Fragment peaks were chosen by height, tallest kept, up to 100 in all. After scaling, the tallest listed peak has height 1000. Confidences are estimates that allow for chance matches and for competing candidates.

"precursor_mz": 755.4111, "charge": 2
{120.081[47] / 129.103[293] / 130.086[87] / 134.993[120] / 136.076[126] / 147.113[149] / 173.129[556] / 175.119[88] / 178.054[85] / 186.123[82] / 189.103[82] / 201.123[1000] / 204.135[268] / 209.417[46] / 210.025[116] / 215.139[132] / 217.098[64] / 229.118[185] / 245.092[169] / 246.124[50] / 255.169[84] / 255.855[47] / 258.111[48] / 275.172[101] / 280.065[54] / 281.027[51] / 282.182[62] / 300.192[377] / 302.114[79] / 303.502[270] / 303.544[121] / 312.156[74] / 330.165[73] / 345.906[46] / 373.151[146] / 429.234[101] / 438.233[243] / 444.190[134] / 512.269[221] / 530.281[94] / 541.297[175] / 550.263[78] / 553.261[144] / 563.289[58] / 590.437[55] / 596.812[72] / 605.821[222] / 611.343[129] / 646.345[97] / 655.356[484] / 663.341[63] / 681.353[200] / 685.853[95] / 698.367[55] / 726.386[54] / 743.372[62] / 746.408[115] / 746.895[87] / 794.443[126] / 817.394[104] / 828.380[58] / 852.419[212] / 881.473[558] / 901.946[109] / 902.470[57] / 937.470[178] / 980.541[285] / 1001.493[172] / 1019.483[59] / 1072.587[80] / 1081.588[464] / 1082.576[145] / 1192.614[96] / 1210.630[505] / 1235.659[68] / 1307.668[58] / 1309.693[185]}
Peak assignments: 147.11 y1 +K, 204.14 y2 +G, 275.17 y3 +A, 438.23 y4 +Y, 553.26 y5 +D, 681.35 y6 +K, 794.44 y7 +L, 881.47 y8 +S, 980.54 y9 +V, 1081.59 y10 +T, 541.30 y10^2+, 1210.63 y11 +E, 605.82 y11^2+, 1309.69 y12 +V, 655.36 y12^2+, 201.12 b2 +SL, 300.19 b3 +V, 429.23 b4 +E, 530.28 b5 +T, 1072.59 b10, 1235.66 b11 +Y, 129.10 y1-H2O, 130.09 y1-NH3, 186.12 y2-H2O, 663.34 y6-H2O, 1192.61 y11-H2O, 596.81 y11-H2O^2+, 646.35 y12-H2O^2+, 282.18 b3-H2O, 512.27 b5-H2O, 611.34 b6-H2O, 698.37 b7-H2O, 173.13 a2, 746.41 precursor-H2O^2+, 746.90 precursor-NH3^2+, 229.12 int. VE, 312.16 int. VET-H2O, 330.17 int. VET, 136.08 imm Y
First choice: SLVETVSLKDYAGK 99%
PTMs: none
Chemical formula: C67H112N16O23
Monoisotopic mass: 1508.8086 Da
Precursor error: -0.6 ppm
Explained intensity: 70%
Backbone bonds with an ion: 12 of 13
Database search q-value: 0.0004
Observed mass: 1508.808 Da

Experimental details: This one is from Cohnella sp. Sample details: strain: 56 VKM B-36720; genome: JAZDQE000000000; material: culture supernatant (secretome); extract: in-gel tryptic digest. Enzyme used for proteolysis: trypsin. Mass spectrometer Q Exactive HF, fragmentation HCD.